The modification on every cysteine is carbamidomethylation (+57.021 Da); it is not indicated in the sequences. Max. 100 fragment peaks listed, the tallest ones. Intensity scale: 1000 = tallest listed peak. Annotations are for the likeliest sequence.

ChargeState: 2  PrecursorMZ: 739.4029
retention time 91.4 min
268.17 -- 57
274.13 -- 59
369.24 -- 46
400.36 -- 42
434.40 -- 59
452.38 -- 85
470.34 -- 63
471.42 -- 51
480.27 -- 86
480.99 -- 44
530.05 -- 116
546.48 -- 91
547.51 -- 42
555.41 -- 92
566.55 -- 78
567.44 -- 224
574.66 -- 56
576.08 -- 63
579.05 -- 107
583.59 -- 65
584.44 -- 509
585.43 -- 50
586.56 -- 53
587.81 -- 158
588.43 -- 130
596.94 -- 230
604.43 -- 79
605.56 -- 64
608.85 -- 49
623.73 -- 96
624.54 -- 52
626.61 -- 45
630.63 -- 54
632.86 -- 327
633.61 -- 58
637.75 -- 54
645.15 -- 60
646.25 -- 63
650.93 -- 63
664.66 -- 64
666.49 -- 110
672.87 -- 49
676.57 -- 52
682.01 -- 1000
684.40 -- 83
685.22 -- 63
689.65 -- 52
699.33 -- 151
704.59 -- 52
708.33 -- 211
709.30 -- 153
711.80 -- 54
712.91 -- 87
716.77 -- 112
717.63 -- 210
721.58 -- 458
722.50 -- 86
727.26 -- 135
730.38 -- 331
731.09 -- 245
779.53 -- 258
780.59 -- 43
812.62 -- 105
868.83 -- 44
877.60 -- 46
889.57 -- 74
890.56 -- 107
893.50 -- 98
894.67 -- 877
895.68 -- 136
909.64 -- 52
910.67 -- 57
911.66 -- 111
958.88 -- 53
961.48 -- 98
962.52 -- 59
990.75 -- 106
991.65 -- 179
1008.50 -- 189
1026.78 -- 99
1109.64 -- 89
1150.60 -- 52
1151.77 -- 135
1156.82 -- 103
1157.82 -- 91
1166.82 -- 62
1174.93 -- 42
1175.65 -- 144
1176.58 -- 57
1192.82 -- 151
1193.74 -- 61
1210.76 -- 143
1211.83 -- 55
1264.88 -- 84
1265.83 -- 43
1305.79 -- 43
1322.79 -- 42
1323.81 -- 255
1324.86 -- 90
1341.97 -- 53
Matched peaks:
b3-18	268.17
y3	369.24
b4-18	434.40
b4	452.38
y4	470.34
b10(2+)	555.41
y5-18	566.55
b5	567.44
y5	584.44
y5 isotope	585.43
y10(2+) or b11-18(2+)	596.94
b6	666.49
y12(2+)	682.01
p-18(2+)	730.38
b7	779.53
b7 isotope	780.59
y7	812.62
b8-17	877.60
b8	894.67
b8 isotope	895.68
y8	911.66
b9-17	991.65
b9	1008.50
y9	1026.78
b10	1109.64
y10	1192.82
b11	1210.76
b11 isotope	1211.83
b12-18	1305.79
b12	1323.81
b12 isotope	1324.86
Possible peptides:
* DAVR(+10)DVLDNTTLK(+8) (99%)
Modifications: a heavy SILAC label on R4 and a heavy SILAC label on K13
Calculated monoisotopic mass: 1476.7903 Da
Error: +0.6 ppm
Cleavages seen: 11 of 12
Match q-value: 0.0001
Neutral mass: 1476.791 Da
Residues the ladder does not order: A2-V3

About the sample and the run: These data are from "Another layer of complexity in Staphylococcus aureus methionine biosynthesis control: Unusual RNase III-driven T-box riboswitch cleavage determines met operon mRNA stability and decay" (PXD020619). Biological source: Staphylococcus aureus subsp. aureus str. Newman. The digestion used trypsin. Fragmentation: CID. Low-resolution MS/MS; allow 0.5 m/z on fragment masses.